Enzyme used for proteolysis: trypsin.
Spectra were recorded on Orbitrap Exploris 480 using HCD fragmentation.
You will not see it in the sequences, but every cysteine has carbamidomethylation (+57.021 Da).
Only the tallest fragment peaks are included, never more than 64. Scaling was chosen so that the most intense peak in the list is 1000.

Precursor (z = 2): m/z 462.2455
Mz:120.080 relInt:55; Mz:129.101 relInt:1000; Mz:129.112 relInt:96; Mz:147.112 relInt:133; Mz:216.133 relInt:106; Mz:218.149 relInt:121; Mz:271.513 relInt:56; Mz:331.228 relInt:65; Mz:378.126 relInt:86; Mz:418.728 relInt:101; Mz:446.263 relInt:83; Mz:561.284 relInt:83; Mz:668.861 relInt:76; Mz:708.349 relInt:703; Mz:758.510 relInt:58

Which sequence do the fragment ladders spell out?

The precursor has m/z 462.2455 and charge 2+, which gives a neutral mass of 922.476 Da.

Start at 19.018 (water plus a proton) and follow the y series from the C-terminus:
y1 147.112: +128.094 = K
y2 218.149: +71.037 = A
y3 331.228: +113.079 = L/I
y4 446.263: +115.035 = D
y5 561.284: +115.021 = D
y6 708.349: +147.065 = F
Last y ion to MH+: 215.13 = a gap, perhaps K + S

Putting the steps together: {215.13}FDDLAK. This is not a full sequence. L stands for leucine or isoleucine, which have the same mass.

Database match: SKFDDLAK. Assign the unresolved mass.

- SK: calculated 215.127, observed 215.13
Calculated mass 922.476 Da; observed 922.476 Da.

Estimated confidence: 0.99
Peak identities: 120.080 imm(F), 129.101 y1-H2O, 147.112 y1, 216.133 b2, 218.149 y2, 331.228 y3, 378.126 int FDD, 418.728 y7 2+, 446.263 y4, 561.284 y5, 708.349 y6